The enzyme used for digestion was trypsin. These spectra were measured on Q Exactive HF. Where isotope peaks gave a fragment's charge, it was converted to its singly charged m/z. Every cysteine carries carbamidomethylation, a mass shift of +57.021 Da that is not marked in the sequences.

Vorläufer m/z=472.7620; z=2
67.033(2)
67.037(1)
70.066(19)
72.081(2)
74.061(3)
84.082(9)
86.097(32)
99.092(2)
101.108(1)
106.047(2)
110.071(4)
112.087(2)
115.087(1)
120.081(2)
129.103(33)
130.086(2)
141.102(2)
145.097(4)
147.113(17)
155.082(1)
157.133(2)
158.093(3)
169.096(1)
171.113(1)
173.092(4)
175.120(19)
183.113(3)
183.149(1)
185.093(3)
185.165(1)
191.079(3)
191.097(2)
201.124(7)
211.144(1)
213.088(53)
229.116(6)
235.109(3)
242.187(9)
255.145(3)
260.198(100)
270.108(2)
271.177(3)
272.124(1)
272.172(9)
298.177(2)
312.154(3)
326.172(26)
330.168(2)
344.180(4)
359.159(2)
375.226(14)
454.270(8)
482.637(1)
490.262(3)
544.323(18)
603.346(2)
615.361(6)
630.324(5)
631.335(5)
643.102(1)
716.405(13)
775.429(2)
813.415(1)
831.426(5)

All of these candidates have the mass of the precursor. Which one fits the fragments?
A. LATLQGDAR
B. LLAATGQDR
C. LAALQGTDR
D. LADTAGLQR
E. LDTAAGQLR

E, sequence LDTAAGQLR.

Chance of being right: 99%
What each peak is: 74.061 is imm T, 86.097 is imm L/I, 112.087 is imm R-NH3, 158.093 is y1-NH3, 175.120 is y1, 201.124 is a2, 229.116 is b2, 271.177 is y2-NH3, 312.154 is b3-H2O, 330.168 is b3, 359.159 is int(DTAA), 544.323 is y5, 615.361 is y6, 716.405 is y7, 813.415 is y8-H2O, 831.426 is y8